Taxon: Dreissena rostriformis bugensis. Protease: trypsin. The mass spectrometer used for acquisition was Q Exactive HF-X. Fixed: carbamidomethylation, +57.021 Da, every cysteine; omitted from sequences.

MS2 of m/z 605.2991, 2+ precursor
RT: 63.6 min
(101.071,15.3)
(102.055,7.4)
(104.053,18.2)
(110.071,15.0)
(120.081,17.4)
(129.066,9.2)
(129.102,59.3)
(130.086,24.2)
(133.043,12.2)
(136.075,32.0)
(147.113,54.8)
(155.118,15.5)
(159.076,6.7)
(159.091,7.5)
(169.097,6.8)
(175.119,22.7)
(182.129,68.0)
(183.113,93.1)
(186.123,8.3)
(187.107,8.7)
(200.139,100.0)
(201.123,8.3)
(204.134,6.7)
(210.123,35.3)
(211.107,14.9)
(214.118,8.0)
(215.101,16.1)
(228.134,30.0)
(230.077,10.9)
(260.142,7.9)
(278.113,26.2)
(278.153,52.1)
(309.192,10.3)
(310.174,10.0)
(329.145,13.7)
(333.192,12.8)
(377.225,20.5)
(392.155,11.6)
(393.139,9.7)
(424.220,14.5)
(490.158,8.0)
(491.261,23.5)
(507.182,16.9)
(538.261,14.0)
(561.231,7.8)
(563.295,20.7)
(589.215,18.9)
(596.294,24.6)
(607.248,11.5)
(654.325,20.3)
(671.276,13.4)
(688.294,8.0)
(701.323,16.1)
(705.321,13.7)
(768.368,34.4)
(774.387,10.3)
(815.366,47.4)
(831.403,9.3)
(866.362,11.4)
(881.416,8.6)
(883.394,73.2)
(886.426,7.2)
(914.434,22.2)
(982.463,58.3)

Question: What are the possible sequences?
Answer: QVVDNYNVMK [99%]

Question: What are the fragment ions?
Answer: y1 (147.113) | y2 (278.153) | y4 (491.261) | y5 (654.325) | y6 (768.368) | y7 (883.394) | y8 (982.463) | b2 (228.134) | y1-H2O (129.102) | y1-NH3 (130.086) | y2-H2O (260.142) | y7-NH3 (866.362) | b2-H2O (210.123) | b2-NH3 (211.107) | b3-H2O (309.192) | b3-NH3 (310.174) | b4-H2O (424.220) | b5-H2O (538.261) | b6-H2O (701.323) | b7-H2O (815.366) | b8-H2O (914.434) | a1 (101.071) | a2 (200.139) | precursor-H2O++ (596.294) | internal NV-CO (186.123) | internal VD-CO (187.107) | internal NV (214.118) | internal VD (215.101) | internal DN (230.077) | internal NY (278.113) | internal VDN (329.145) | internal NYN (392.155) | internal DNY (393.139) | internal DNYN (507.182) | M immonium (104.053) | Y immonium (136.075)